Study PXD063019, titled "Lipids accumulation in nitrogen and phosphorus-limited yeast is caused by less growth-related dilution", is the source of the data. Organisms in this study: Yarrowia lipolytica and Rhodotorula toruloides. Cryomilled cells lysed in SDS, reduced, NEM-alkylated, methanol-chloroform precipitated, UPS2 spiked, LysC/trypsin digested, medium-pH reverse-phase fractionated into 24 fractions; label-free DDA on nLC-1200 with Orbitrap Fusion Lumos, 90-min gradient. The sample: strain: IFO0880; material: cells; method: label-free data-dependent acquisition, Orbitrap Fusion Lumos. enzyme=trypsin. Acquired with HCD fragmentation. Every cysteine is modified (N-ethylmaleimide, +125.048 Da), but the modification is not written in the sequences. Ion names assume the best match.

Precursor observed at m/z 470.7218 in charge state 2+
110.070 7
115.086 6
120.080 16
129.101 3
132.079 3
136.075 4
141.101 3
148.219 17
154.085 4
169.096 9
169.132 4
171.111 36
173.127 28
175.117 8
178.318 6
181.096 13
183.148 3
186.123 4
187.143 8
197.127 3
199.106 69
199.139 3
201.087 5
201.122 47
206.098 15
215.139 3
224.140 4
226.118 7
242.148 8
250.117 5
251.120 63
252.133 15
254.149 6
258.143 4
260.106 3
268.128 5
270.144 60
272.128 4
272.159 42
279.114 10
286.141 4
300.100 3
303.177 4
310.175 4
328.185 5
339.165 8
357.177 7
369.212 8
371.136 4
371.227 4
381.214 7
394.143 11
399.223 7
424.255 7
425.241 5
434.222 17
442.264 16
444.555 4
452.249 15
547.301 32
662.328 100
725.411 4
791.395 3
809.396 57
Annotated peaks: {"120.08": "immonium F", "175.12": "y(1)", "251.12": "a(2)", "279.11": "b(2)", "303.18": "y(2)", "394.14": "b(3)", "434.22": "y(3)", "547.30": "y(4)", "662.33": "y(5)", "809.40": "y(6)"}
Candidate: MFDIMQR
ID confidence: firm
Mods: none
Theoretical neutral mass: 939.4306 Da
Matched intensity: 35%
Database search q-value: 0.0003
Taxon: Rhodotorula toruloides
Observed mass: 939.429 Da
Stretches of unproven order: none